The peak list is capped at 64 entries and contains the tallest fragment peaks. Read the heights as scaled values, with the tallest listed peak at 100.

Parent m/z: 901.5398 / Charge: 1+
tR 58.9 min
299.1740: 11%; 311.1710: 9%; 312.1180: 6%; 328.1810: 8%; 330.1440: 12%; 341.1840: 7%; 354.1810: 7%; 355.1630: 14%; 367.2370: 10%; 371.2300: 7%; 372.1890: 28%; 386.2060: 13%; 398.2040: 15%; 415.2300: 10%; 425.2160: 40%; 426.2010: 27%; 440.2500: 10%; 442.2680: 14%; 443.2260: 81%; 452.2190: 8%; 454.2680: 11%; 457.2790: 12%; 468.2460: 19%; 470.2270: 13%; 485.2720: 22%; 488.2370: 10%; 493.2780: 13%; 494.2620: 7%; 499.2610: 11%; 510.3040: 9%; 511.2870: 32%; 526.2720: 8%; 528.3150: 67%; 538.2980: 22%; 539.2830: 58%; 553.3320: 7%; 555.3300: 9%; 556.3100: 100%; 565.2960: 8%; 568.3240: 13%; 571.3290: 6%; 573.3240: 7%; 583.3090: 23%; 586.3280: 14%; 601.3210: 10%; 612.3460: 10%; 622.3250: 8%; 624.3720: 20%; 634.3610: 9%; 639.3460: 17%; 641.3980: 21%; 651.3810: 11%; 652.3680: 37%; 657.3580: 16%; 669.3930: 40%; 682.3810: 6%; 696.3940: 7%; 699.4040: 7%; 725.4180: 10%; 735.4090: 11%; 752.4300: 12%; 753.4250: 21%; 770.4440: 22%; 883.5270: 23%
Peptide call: ALNSGILTI (70%) / SGNLAIITL (30%)
Another sequence also explains some of the peaks.
Assignments (best match): 556.3100 = b6+; 443.2260 = b5+; 528.3150 = a6+; 539.2830 = b6-NH3+; 425.2160 = b5-H2O+; 669.3930 = b7+; 652.3680 = b7-NH3+; 372.1890 = internal LNSG; 426.2010 = b5-NH3+; 883.5270 = parent-H2O+; 770.4440 = b8+; 538.2980 = b6-H2O+; 753.4250 = b8-NH3+; 641.3980 = a7+; 386.2060 = b4+; 752.4300 = b8-H2O+; 651.3810 = b7-H2O+; 299.1740 = b3+; 415.2300 = a5+; 371.2300 = internal SGIL; 699.4040 = y7-H2O+

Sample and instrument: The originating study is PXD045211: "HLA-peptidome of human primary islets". In terms of species, the sample is from Homo sapiens. Sample details: material: pancreatic islets; clinical group: non-diabetic donor; treatment: none (untreated); extract: HLA class I-bound peptides (W6/32 immunoprecipitation). Data were acquired on peptides that had not been treated with a protease. The instrument was timsTOF SCP.